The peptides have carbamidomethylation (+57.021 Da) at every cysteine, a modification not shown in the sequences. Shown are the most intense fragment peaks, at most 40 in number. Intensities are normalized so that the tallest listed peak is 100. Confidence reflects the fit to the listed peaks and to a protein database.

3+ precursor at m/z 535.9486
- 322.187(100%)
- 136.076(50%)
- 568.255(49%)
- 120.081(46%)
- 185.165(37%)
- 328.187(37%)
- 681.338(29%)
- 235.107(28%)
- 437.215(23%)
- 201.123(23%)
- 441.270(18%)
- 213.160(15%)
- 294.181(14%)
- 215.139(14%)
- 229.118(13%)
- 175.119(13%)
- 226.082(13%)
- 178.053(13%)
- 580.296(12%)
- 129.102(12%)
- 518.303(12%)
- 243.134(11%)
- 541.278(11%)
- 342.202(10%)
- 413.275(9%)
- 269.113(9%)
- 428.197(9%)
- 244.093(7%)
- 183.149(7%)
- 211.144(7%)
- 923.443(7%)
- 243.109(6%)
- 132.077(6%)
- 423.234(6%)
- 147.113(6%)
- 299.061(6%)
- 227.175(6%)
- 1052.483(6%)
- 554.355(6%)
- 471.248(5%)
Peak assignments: 175.119 y_1 +R, 322.187 y_2 +F, 437.215 y_3 +D, 568.255 y_4 +M, 681.338 y_5 +L, 923.443 y_7 +NQ, 1052.483 y_8 +E, 213.160 b_2 +IV, 328.187 b_3 +D, 441.270 b_4 +I, 554.355 b_5 +L, 185.165 a_2, 413.275 a_4, 201.123 internal-DI-CO, 215.139 internal-LE-CO, 226.082 internal-EN-H2O, 227.175 internal-IL, 229.118 internal-DI, 243.109 internal-NQ, 243.134 internal-LE, 244.093 internal-EN, 342.202 internal-DIL, 471.248 internal-DILE, 120.081 imm. F
Rank 1: IVDILENQLMDFR
Chance of being right: 99%
Alternatives: none close
Elemental formula: C71H116N18O22S | Calculated mass: 1604.8232 Da | Mass error: +0.5 ppm | Bonds covered: 10 of 12 | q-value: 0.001 | From protein: glutathione transferase (NEMVEDRAFT_v1g184426, A7S183) | Species: Nematostella vectensis | Order taken from the database: I1-V2, N7-Q8

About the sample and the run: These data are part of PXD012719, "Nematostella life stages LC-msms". This sample is of Nematostella vectensis origin. Digestion enzyme: trypsin. Acquisition was done on Q Exactive. Charge deconvolution was applied to those fragments whose charge was readable.